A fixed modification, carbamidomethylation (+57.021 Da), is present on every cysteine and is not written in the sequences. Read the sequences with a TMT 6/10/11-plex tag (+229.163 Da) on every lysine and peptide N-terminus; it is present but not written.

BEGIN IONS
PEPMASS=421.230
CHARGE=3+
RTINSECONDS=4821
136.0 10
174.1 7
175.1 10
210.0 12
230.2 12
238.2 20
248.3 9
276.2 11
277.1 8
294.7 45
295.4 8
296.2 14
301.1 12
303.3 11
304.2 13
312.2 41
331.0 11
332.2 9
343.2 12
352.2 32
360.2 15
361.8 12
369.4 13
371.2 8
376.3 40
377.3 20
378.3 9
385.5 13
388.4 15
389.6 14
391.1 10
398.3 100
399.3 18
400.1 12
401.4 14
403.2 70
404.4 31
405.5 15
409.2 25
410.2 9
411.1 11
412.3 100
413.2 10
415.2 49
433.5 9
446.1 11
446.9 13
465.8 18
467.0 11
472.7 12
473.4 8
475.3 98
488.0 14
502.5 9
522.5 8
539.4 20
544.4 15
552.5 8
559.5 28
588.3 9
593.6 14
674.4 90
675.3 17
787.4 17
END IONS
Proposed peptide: LSEDLYHR
Probability correct: 99%
Modified residues: only the fixed ones
Formula: C53[13C]4H89N14[15N]O17
Share of listed intensity explained: 41%
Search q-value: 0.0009
Protein match: Chondroitin sulfate synthase 2 (CHPF, Q8IZ52)
Location: 740-747
Organism: Homo sapiens
Precursor neutral mass: 1260.668 Da
Residues whose order the peaks leave open: L1-E3
Fragment matches: immonium Y at 136.0; y1 at 175.1; y4++ at 294.7; y2 at 312.2; b1 or y5-H2O++ at 343.2; y5++ at 352.2; b2-H2O at 412.3; b2-H2O M+1 at 413.2; prec-H2O+++ at 415.2; y3 at 475.3; b7++ at 544.4; y4 at 588.3; b4 at 674.4; b4 M+1 at 675.3; b5 at 787.4

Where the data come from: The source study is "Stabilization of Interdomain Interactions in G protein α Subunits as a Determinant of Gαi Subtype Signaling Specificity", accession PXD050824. The sample analysed here came from Homo sapiens. Proteins were digested with trypsin. Fragment spectra were generated by CID and measured on Orbitrap Fusion. Fragments were measured at unit resolution, so match them within 0.5 m/z.